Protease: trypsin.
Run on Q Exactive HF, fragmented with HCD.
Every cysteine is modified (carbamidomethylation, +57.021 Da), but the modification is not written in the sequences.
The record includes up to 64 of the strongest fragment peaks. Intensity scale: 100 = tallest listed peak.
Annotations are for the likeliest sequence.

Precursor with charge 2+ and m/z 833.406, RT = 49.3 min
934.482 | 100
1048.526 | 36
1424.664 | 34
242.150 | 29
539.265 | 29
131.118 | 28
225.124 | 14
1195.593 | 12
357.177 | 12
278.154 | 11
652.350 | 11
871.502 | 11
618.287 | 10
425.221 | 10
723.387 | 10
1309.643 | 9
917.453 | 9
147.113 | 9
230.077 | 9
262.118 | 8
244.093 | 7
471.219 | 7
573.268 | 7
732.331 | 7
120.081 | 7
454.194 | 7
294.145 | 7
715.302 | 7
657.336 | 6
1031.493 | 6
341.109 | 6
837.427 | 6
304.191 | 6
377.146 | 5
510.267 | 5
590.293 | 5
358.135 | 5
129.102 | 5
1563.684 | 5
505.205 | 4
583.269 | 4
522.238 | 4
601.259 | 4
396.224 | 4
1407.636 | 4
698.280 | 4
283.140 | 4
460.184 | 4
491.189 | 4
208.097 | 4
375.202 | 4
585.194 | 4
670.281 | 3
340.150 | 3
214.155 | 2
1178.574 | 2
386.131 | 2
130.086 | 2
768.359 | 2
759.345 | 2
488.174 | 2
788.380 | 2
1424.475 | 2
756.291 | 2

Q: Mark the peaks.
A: 147.113 (y1), 278.154 (y2), 425.221 (y3), 539.265 (y4), 652.350 (y5), 723.387 (y6), 837.427 (y7), 934.482 (y8), 1048.526 (y9), 1195.593 (y10), 1309.643 (y11), 1424.664 (y12), 242.150 (b2), 357.177 (b3), 471.219 (b4), 618.287 (b5), 732.331 (b6), 129.102 (y1-H2O), 130.086 (y1-NH3), 522.238 (y4-NH3), 917.453 (y8-NH3), 1031.493 (y9-NH3), 1178.574 (y10-NH3), 1407.636 (y12-NH3), 225.124 (b2-NH3), 340.150 (b3-NH3), 454.194 (b4-NH3), 601.259 (b5-NH3), 715.302 (b6-NH3), 214.155 (a2), 590.293 (a5), 230.077 (int. DN), 244.093 (int. QD), 262.118 (int. NF), 283.140 (int. PNA), 358.135 (int. QDN), 375.202 (int. INF), 377.146 (int. DNF), 396.224 (int. PNAI), 491.189 (int. DNFN), 505.205 (int. QDNF), 510.267 (int. PNAIN), 657.336 (int. PNAINF), 120.081 (Imm-F)

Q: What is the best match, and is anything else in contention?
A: LQDNFNPNAINFMK
P(correct): 0.99

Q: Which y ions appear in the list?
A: y1, y2, y3, y4, y5, y6, y7, y8, y9, y10, y11 and y12.

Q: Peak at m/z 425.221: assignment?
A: The ion y3 accounts for m/z 425.221: the last 3 residues (FMK), charge 1+.